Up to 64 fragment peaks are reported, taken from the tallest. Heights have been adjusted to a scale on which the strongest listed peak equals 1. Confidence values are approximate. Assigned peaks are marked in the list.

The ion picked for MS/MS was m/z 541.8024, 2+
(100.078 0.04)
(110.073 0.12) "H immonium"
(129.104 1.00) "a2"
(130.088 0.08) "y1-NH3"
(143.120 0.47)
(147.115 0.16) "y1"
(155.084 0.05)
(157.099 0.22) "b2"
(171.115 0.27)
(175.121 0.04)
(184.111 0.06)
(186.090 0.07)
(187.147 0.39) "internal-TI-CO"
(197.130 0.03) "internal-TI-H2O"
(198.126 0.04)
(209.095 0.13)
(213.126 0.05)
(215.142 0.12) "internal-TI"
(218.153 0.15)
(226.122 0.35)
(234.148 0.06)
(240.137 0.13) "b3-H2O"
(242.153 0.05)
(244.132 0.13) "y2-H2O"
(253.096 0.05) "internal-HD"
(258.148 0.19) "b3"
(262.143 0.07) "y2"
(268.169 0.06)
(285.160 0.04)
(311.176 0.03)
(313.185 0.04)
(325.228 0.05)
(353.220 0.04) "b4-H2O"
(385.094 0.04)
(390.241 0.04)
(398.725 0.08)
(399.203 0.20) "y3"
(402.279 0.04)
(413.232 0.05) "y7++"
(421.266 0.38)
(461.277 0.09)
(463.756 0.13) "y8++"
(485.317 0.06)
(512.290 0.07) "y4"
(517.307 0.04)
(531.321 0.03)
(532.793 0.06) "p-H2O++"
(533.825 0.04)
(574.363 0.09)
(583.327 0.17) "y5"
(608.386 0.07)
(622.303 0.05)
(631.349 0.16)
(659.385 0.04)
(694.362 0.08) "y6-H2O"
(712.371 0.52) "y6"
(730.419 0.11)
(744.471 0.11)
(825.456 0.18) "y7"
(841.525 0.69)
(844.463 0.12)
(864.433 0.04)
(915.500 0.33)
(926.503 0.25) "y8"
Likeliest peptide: GVTIEAIHDK
Estimated probability: 0.99
Also possible: none
PTMs: none
Formula: C47H79N13O16
Precursor mass error: +12.4 ppm
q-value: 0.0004
Observed mass: 1081.590 Da
Residues whose order the peaks leave open: G1-V2

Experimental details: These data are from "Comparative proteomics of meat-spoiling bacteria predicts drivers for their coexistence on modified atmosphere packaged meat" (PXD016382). The sample: material: bacterial cells; medium: meat simulation medium; time: exponential growth phase. The proteins were cleaved with trypsin. MS instrument: Q Exactive HF-X | fragmentation: HCD.